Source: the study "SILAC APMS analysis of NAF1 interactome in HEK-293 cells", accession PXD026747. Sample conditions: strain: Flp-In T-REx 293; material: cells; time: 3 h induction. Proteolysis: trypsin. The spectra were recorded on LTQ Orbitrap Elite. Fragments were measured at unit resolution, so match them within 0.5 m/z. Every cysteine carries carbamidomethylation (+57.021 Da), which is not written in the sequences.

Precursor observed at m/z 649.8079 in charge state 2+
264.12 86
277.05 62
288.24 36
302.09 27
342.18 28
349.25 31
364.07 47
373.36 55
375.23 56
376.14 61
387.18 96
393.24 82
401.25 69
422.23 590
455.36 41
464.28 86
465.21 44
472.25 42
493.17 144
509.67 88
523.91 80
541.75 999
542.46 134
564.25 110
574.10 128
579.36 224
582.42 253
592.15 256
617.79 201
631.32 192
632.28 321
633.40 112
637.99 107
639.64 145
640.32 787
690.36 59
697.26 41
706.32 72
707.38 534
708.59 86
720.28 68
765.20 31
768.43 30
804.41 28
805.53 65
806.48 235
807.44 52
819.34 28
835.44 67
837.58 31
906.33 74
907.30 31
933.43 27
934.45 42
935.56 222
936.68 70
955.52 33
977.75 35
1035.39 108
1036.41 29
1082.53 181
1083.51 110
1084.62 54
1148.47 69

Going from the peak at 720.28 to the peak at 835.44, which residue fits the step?
Here the gap is 115.16, a match for aspartate (D) with its residue mass of 115.03.

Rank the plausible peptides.
SEM[+15.9949]EVQDAELK[+4.0251]
Confidence: 99%

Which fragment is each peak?
264.12 = y2+, 364.07 = b3+, 375.23 = y3-H2O+, 376.14 = y3-NH3+, 393.24 = y3+, 464.28 = y4+, 493.17 = b4+, 541.75 = y9++, 564.25 = a5+, 579.36 = y5+, 592.15 = b5+, 640.32 = prec-H2O++, 690.36 = y6-NH3+, 707.38 = y6+, 720.28 = b6+, 806.48 = y7+, 807.44 = y7+ iso1, 835.44 = b7+, 906.33 = b8+, 907.30 = b8+ iso1, 935.56 = y8+, 936.68 = y8+ iso1, 1035.39 = b9+, 1036.41 = b9+ iso1, 1082.53 = y9+, 1083.51 = y9+ iso1, 1148.47 = b10+